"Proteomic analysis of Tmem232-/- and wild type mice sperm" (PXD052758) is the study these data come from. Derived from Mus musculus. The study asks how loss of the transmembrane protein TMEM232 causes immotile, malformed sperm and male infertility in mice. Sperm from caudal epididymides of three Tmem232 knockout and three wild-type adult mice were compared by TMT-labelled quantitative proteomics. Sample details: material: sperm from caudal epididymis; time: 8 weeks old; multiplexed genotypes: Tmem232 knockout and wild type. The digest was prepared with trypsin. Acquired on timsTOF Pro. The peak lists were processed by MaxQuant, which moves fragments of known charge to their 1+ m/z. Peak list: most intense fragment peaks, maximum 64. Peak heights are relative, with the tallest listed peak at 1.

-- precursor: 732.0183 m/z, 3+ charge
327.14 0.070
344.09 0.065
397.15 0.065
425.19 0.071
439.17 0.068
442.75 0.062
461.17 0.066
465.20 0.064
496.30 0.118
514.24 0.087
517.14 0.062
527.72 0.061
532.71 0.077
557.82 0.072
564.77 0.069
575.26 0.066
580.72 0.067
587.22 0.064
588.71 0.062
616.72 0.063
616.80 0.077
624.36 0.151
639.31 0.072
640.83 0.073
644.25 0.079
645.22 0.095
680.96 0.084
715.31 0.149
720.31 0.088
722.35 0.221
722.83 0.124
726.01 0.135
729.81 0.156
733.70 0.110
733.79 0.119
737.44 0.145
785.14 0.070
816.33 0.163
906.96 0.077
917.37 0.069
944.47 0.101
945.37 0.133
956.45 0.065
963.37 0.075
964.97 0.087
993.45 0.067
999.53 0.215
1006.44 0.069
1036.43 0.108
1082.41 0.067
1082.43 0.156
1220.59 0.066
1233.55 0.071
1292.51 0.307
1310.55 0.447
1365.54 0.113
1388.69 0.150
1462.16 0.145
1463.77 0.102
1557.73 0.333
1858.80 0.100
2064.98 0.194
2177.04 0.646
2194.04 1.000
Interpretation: EHDYRDEHLDFIQAHLR
Estimated probability: 0.99
Calculated mass: 2193.0352 Da; Matched intensity: 42%; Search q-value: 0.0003
Marked peaks: 442.75 y7++ | 496.30 y4 | 532.71 b8-H2O++ | 624.36 y5 | 720.31 b11-H2O++ | 726.01 p-H2O+++ | 737.44 y6 | 816.33 b6 | 906.96 y14++ | 917.37 a7 | 945.37 b7 | 999.53 y8 | 1082.43 b8 | 1292.51 b10-H2O | 1310.55 b10 | 2064.98 y16 | 2194.04 p